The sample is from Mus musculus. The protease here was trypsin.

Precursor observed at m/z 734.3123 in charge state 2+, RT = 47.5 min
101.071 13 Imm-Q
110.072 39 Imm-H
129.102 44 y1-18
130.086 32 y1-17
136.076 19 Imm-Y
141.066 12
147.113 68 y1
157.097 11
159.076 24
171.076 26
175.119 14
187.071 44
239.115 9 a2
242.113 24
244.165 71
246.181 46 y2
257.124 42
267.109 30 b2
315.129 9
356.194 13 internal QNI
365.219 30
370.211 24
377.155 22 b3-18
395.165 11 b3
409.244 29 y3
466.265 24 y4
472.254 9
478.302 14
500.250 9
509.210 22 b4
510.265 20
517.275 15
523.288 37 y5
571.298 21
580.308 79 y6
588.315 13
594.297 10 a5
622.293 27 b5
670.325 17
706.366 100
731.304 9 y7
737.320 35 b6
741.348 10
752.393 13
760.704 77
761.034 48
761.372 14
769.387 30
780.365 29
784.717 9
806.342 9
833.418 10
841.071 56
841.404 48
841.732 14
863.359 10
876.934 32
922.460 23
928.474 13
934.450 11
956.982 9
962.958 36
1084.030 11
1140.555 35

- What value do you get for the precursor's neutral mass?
  1466.610 Da, from (m/z − 1.00728) × 2.

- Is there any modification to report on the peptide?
  Yes, record trioxidation on C7.

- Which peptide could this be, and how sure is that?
  HEQNIDC(triox)GGGYVK
Est. probability: 90%

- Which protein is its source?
  Calreticulin (Calr, P14211), residues 99 to 111.

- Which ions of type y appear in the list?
  y1, y2, y3, y4, y5, y6 and y7.